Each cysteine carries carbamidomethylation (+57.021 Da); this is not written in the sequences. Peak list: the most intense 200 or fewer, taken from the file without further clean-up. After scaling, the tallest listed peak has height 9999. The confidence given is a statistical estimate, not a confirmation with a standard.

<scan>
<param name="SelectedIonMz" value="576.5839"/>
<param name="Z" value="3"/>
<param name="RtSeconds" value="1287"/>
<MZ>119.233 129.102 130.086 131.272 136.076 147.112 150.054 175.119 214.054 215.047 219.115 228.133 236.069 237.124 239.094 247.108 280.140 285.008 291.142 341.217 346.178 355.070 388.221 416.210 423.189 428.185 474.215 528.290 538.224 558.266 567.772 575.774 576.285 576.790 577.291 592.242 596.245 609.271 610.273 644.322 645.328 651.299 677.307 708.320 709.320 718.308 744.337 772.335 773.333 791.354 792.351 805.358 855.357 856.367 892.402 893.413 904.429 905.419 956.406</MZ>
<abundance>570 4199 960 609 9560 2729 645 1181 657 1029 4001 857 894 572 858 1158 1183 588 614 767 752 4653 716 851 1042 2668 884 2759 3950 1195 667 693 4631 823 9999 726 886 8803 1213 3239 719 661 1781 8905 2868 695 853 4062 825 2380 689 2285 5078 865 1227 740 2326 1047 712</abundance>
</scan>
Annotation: 147.112 y1, 423.189 y3, 538.224 y4, 651.299 y5, 708.320 y6, 855.357 y7, 428.185 y7^2, 956.406 y8, 280.140 b3, 609.271 b7, 772.335 b8, 129.102 y1-H2O, 130.086 y1-NH3, 474.215 y4-CH4SO, 644.322 y6-CH4SO, 791.354 y7-CH4SO, 892.402 y8-CH4SO, 592.242 b7-NH3, 744.337 a8, 136.076 imm. Y, 610.273 b7+i, 645.328 y6-CH4SO+i, 709.320 y6+i, 773.333 b8+i, 792.351 y7-CH4SO+i, 856.367 y7+i, 893.413 y8-CH4SO+i
Top candidate: AAHNSGAYTM(ox)GLDM(ox)EK
How sure: 99%
Molecular formula: C70H110N20O27S2
Share of listed intensity explained: 58%
From protein: T-complex protein 1 subunit beta (A0A7M7LNN9)
Species: Nasonia vitripennis
Order not fixed by the main ion series: A1-H3, N4-A7, M14-E15

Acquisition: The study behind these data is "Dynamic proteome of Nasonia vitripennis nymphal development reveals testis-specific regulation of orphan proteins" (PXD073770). This one is from Nasonia vitripennis. Proteins were subjected to digestion with trypsin. Measurements were performed with Q Exactive HF as the instrument.